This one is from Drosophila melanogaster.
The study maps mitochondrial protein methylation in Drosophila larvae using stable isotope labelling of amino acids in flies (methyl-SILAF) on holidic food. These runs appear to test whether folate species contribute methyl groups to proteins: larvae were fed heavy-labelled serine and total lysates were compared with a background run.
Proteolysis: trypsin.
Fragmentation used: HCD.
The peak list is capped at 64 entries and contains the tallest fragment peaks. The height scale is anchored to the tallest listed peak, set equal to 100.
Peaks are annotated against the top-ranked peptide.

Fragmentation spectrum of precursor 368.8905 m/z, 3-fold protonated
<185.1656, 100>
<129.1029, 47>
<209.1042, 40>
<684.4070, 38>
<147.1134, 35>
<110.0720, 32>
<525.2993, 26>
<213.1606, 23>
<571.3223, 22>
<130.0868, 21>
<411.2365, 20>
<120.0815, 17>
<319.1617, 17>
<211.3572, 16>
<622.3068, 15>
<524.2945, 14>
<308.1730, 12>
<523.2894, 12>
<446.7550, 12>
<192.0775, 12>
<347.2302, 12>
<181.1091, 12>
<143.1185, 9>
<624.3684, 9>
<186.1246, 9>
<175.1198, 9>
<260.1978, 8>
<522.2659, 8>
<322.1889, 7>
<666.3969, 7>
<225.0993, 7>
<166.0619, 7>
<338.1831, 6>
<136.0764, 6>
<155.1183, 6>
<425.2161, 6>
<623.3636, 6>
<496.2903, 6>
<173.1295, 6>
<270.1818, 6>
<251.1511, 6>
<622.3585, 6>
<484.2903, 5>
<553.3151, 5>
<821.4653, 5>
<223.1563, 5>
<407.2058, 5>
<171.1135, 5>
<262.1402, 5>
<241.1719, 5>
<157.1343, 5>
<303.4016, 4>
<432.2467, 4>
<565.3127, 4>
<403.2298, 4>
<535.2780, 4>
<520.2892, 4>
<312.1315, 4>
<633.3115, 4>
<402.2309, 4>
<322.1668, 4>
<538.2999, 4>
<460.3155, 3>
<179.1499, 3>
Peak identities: 110.0720 [Imm-H], 129.1029 [y1-H2O], 130.0868 [y1-NH3], 143.1185 [internal VA-CO], 147.1134 [y1], 171.1135 [internal VA], 181.1091 [internal AH-CO], 185.1656 [a2], 209.1042 [internal AH], 213.1606 [b2], 223.1563 [internal HL-CO], 225.0993 [internal SH], 251.1511 [internal HL], 260.1978 [y2], 308.1730 [internal VAH], 312.1315 [internal SHS], 322.1889 [internal AHL], 338.1831 [internal HLS], 347.2302 [y3], 402.2309 [y7-H2O++], 411.2365 [y7++], 425.2161 [internal LSHS], 446.7550 [y8++], 484.2903 [y4], 496.2903 [y9++], 553.3151 [y5-H2O], 571.3223 [y5], 666.3969 [y6-H2O], 684.4070 [y6], 821.4653 [y7]
Putative peptide: LVAHLSHSLK
P(correct): 99%
Chemical formula: C50H85N15O13
Matched intensity: 66%
Cleavages seen: 9 of 9
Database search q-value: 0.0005
Protein: Acetyl-CoA acetyltransferase 1, isoform A (Acat1, Q9W3N9)
Precursor neutral mass: 1103.650 Da
Stretches of unproven order: none